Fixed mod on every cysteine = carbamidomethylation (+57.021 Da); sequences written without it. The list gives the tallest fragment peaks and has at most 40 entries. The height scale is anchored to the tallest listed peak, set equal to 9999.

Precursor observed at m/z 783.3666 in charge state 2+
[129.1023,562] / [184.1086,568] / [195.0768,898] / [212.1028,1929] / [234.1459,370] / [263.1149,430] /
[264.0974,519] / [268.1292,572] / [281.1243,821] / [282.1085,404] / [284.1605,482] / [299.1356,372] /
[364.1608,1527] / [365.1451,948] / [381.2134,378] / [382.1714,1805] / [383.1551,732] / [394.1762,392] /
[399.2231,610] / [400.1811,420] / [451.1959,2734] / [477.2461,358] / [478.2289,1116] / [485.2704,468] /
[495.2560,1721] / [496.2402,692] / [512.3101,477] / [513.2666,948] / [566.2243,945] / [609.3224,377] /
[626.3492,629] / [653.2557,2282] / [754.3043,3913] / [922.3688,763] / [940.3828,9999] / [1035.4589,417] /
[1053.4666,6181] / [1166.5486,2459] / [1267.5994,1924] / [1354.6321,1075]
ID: NPSTLIWTSDGCSK
P(correct): 99%
Next best: nothing close
Mods: only the fixed ones | Error: -0.3 ppm | Matched intensity: 88% | Backbone bonds with an ion: 11 of 13 | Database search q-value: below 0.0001 | Source protein: Secretory phospholipase A2 (SMACR_09519, A0A8S8ZV95) | Location: 57-70 | Taxon: Sordaria macrospora | Order not shown by the fragments: N1-P2, S13-K14
Fragment assignments:
129.1023 y1-H2O
184.1086 a2
195.0768 b2-NH3
212.1028 b2
234.1459 y2
281.1243 b3-H2O
282.1085 b3-NH3
299.1356 b3
382.1714 b4-H2O
383.1551 b4-NH3
394.1762 y3
399.2231 PSTL internal
400.1811 b4
451.1959 y4
485.2704 a5
495.2560 b5-H2O
496.2402 b5-NH3
512.3101 PSTLI internal
513.2666 b5
566.2243 y5
609.3224 b6-NH3
626.3492 b6
653.2557 y6
754.3043 y7
922.3688 y8-H2O
940.3828 y8
1035.4589 y9-H2O
1053.4666 y9
1166.5486 y10
1267.5994 y11
1354.6321 y12

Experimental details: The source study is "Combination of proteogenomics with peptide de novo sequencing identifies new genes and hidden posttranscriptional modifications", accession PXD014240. Species sampled: Sordaria macrospora. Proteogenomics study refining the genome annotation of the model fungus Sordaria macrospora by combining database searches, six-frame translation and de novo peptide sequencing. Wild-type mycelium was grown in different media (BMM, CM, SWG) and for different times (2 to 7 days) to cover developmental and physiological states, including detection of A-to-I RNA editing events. Sample details: strain: R19027 (wild type); genotype: wild type; genome: PRJNA391581; material: mycelium; time: 7 days; medium: BMM liquid medium; method: trypsin digestion, pH 8. Digest: trypsin.